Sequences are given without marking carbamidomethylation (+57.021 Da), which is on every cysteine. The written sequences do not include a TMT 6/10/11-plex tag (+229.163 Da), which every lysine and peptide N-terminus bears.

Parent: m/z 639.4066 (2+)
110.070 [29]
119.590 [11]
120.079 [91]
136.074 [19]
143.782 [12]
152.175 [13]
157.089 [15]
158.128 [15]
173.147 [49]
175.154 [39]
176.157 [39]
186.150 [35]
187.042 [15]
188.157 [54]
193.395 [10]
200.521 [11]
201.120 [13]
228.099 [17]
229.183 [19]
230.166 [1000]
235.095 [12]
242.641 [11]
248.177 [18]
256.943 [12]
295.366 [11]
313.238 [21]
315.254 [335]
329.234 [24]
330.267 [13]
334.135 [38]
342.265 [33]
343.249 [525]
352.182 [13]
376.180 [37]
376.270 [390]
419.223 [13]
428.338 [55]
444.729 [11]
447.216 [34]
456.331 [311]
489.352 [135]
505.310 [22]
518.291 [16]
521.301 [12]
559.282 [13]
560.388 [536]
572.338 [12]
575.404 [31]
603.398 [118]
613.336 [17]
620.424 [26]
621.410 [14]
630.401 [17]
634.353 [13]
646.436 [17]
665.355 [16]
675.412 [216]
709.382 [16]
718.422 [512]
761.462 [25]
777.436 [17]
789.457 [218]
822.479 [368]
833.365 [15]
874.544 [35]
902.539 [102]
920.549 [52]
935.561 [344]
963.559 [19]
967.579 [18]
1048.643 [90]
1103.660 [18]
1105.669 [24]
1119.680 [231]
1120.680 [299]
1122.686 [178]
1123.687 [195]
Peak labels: 376.270 is y1, 489.352 is y2, 560.388 is y3, 675.412 is y4, 822.479 is y5, 935.561 is y6, 343.249 is b1, 456.331 is b2, 603.398 is b3, 718.422 is b4, 789.457 is b5, 902.539 is b6, 315.254 is a1, 428.338 is a2, 575.404 is a3, 761.462 is a5, 874.544 is a6, 630.401 is p-H2O 2+, 334.135 is internal FDA, 376.180 is internal IFD, 447.216 is internal IFDA, 120.079 is Imm-F, 230.166 is whole tag
Best candidate: IIFDALK
Assignment confidence: 0.99
Chemical formula: C56[13C]8H106N10[15N]2O14; Precursor mass error: -13.6 ppm; Share of listed intensity explained: 74%; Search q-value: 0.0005; From protein: Microtubule-actin cross-linking factor 1, isoforms 6/7 (Macf1, Q69ZZ9); Measured neutral mass: 1276.799 Da; Stretches of unproven order: none

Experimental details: The sample was prepared from Mus musculus. Sample conditions: run type: fraction series; material: striatum; mixed conditions: vehicle + L-dopa and sitagliptin + L-dopa; fraction: fraction 01. The proteins had been digested by trypsin. Instrument: Orbitrap Exploris 240 (fragmentation by HCD).